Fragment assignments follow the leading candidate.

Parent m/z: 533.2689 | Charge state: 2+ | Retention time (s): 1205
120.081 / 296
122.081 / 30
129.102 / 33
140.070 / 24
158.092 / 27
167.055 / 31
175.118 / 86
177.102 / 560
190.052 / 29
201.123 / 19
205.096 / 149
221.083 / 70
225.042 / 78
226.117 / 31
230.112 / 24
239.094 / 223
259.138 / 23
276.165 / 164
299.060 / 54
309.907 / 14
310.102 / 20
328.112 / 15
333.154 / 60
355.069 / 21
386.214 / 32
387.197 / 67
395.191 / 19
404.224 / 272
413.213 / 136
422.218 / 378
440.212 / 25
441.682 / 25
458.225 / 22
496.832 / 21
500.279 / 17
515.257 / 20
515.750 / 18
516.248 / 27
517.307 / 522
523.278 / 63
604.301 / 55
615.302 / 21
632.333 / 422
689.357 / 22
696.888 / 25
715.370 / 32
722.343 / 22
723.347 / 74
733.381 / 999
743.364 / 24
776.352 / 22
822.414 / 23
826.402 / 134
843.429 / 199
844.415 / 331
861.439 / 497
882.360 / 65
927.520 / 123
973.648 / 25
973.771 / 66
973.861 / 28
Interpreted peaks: 120.081 imm F, 158.092 y1-NH3, 175.118 y1, 177.102 a2, 205.096 b2, 230.112 int(QT), 259.138 y2-NH3, 276.165 y2, 333.154 b3, 386.214 y3-H2O, 387.197 y3-NH3, 404.224 y3, 422.218 y7-H2O 2+, 458.225 int(QTDL), 500.279 y4-NH3, 517.307 y4, 615.302 y5-NH3, 632.333 y5, 715.370 y6-H2O, 733.381 y6, 843.429 y7-H2O, 844.415 y7-NH3, 861.439 y7
Interpretation: GFQTDLQTR, probability 99%
Mods: none; Mass error: -1.7 ppm; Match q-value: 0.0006; Organism: Spironucleus salmonicida; Observed mass: 1064.523 Da; Residues the ladder does not order: G1-F2

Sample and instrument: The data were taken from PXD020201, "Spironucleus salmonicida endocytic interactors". The sample analysed here came from Spironucleus salmonicida. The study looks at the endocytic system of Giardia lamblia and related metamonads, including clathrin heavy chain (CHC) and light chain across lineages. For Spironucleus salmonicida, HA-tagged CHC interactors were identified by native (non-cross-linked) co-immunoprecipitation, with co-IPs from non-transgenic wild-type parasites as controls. Native anti-HA co-immunoprecipitation from wild-type and HA-CHC transgenic S. salmonicida trophozoites without cross-linking; SDS-PAGE, Instant blue staining, in-gel trypsin digestion; label-free LC-MS/MS on Orbitrap Fusion Lumos; Scaffold spectral-count filtering. Sample conditions: extract: native anti-HA co-immunoprecipitation eluate. The peptides result from digestion with trypsin. Data were collected on Orbitrap Fusion Lumos.